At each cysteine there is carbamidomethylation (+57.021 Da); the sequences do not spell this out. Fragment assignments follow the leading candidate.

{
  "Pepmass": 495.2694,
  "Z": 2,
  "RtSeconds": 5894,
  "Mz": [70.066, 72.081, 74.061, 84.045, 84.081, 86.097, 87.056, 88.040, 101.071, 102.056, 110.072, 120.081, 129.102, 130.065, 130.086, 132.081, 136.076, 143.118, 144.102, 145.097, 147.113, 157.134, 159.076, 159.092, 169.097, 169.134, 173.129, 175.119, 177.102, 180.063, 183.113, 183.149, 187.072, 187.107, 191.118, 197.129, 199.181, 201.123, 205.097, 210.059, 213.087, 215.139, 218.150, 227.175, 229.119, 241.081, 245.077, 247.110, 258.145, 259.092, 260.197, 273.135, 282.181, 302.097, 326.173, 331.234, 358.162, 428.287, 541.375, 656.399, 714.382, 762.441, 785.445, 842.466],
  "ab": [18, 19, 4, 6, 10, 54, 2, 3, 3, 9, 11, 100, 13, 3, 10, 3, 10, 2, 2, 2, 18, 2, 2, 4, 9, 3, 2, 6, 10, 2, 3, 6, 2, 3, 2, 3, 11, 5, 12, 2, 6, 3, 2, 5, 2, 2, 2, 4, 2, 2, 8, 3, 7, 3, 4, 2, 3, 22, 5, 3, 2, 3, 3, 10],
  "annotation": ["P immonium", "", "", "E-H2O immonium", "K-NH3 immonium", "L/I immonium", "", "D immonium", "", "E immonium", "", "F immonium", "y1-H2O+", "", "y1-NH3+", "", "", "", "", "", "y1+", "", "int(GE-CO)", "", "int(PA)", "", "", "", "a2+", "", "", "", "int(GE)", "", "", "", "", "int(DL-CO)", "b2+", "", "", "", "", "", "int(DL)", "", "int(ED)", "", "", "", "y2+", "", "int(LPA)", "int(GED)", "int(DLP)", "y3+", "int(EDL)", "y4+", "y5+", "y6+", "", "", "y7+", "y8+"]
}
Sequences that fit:
* FGEDLPALK (99%)
Elemental formula: C46H72N10O14
Precursor error: +1.3 ppm
Intensity explained: 71%
From protein: Calponin homology domain-containing protein (ebp-2, Q9XXA2)
Neutral mass: 988.524 Da
Order taken from the database: none

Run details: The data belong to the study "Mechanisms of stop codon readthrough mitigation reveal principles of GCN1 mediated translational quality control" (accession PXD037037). Organisms in this study: Caenorhabditis elegans and Homo sapiens. Digestion of the proteins employed trypsin. The measurements used Q Exactive HF as the mass spectrometer and HCD for fragmentation.